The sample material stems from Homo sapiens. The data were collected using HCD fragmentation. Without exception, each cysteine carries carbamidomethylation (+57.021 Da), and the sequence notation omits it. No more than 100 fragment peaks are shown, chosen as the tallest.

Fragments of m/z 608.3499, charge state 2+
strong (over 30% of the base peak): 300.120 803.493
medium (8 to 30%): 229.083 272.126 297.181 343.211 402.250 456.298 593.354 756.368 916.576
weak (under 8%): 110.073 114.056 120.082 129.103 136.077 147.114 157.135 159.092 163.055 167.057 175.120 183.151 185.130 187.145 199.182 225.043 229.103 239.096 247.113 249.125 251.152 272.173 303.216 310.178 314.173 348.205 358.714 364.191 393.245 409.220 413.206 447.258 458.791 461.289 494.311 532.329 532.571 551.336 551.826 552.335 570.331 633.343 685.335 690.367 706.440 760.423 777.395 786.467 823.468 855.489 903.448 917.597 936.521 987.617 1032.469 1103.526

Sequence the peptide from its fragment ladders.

Precursor neutral mass is 1214.685 Da (m/z 608.3499, charge state 2+).

y series, C-terminal residue first, counted from water plus a proton (19.018):
y1 175.120: +156.102 = R
y2 272.173: +97.053 = P
y3 343.211: +71.038 = A
y4 456.298: +113.087 = L/I
y5 593.354: +137.056 = H
y6 706.440: +113.086 = L/I
y7 803.493: +97.053 = P
y8 916.576: +113.083 = L/I
y9 987.617: +71.041 = A
Difference between MH+ and the last y ion: 228.08 = a gap that could be M + P, or N + N

Here is the b series, read from the N-terminus and starting from a proton (1.007):
b1 114.056: +113.049 = A with the terminal +42.01
b2 229.083: +115.027 = D
b3 300.120: +71.037 = A
b4 413.206: +113.086 = L/I

Assigned peptide [Acetyl]-ADALPLHIAPR, theoretical mass 1214.677 Da. Note that the steps do not separate L from I.

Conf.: 99%
Fragment assignments: 175.120 -> y1, 272.173 -> y2, 343.211 -> y3, 456.298 -> y4, 593.354 -> y5, 297.181 -> y5 2+, 706.440 -> y6, 803.493 -> y7, 402.250 -> y7 2+, 916.576 -> y8, 458.791 -> y8 2+, 987.617 -> y9, 494.311 -> y9 2+, 551.826 -> y10 2+, 114.056 -> b1, 229.083 -> b2, 300.120 -> b3, 413.206 -> b4, 786.467 -> y7-NH3, 272.126 -> a3, 157.135 -> internal-AL-CO, 185.130 -> internal-AL, 251.152 -> internal-LH, 348.205 -> internal-PLH, 461.289 -> internal-LPLH, 532.329 -> internal-PLHIA, 110.073 -> H immonium